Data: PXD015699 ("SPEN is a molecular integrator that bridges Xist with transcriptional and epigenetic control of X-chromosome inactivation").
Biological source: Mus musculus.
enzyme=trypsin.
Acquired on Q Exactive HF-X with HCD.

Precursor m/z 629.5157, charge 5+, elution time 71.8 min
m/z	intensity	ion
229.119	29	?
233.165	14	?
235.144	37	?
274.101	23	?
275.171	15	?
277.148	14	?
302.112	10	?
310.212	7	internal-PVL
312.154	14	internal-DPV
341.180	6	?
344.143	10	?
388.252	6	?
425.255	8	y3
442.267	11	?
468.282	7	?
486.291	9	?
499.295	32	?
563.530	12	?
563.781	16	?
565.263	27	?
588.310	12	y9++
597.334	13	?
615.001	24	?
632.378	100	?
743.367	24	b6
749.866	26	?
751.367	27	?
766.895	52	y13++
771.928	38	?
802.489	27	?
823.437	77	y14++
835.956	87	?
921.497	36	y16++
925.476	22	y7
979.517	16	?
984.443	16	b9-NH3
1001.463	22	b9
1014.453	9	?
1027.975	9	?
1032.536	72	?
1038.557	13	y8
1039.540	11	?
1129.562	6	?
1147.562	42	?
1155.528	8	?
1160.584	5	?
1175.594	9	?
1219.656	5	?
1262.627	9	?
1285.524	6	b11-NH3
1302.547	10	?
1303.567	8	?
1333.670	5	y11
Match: TNREELNGSWDPVLAQASHLEELEHLR
Confidence: good
Formula: C135H211N41O46 | Bonds covered: 10 of 26 | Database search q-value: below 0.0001 | Order taken from the database: T1-L6, N7-S9, W10-D11, P12-V13, A15-Q16, A17-S18, E21-E24, H25-R27